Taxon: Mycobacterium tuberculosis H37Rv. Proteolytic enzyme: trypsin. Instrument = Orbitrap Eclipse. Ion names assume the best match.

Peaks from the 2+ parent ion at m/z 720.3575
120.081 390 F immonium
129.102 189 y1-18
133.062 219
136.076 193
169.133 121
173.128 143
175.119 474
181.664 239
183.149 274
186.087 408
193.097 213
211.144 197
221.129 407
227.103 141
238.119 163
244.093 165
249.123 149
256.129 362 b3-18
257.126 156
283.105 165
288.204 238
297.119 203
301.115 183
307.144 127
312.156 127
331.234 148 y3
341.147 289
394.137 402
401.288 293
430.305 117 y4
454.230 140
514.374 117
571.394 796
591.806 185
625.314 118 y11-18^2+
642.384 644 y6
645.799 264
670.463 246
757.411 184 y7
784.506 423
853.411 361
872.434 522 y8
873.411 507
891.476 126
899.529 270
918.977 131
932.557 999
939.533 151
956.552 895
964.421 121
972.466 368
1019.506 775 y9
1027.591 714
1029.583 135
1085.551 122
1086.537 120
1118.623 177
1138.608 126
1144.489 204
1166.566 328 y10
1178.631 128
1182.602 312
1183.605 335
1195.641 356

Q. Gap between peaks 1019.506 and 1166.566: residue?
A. Gap 147.060: phenylalanine (F), residue mass 147.068.

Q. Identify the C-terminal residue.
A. Lysine (K)

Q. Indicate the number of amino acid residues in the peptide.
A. Number of residues: 13.

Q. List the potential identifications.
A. ATTFFDDPDVLAK
Certainty: 0.99
Probably mixed in: ANAPLVSFDETFK (2+, m/z 719.86): 186.09: b2; 257.13: b3; 972.47: y8; 1085.55: y9; 1182.60: y10